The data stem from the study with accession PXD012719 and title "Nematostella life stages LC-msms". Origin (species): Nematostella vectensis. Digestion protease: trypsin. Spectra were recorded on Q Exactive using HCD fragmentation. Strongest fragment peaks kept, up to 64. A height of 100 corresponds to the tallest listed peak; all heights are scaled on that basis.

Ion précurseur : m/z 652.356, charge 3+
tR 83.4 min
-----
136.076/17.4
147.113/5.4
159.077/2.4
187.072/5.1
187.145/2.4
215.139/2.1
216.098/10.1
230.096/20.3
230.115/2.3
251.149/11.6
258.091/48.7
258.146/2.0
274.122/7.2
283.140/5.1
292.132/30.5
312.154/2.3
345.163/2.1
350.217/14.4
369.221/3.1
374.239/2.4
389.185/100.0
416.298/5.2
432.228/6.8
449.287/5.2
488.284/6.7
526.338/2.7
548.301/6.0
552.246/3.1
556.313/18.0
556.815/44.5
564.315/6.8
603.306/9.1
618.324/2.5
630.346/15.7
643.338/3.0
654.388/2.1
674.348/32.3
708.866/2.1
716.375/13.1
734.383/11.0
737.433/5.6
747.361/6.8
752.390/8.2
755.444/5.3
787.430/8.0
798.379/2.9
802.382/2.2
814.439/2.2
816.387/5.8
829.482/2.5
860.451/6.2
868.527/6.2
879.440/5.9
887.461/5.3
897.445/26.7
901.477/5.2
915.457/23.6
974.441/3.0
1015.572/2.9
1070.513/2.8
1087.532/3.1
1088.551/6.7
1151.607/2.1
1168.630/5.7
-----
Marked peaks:
- y1+ +K, 147.113
- y4+ +GGI, 374.239
- y5+ +N, 488.284
- y6+ +D, 603.306
- y7+ +A, 674.348
- y8+ +I, 787.430
- y9+ +N, 901.477
- y11+ +GE, 1087.532
- b5+, 526.338
- b6+ +Q, 654.388
- b7+ +T, 755.444
- b8+ +L, 868.527
- b11+ +GEN, 1168.630
- b14++ +IAD, 734.383
- y11-NH3+, 1070.513
- b7-H2O+, 737.433
- b7-H2O++, 369.221
- b11-NH3+, 1151.607
Plausible peptides:
1. KLNGLQTLGENIADNGGIK 99%
Mods: none | Intensity explained: 18% | Bonds covered: 11 of 18 | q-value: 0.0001 | Order taken from the database: K1-L5, G9-E10, G16-I18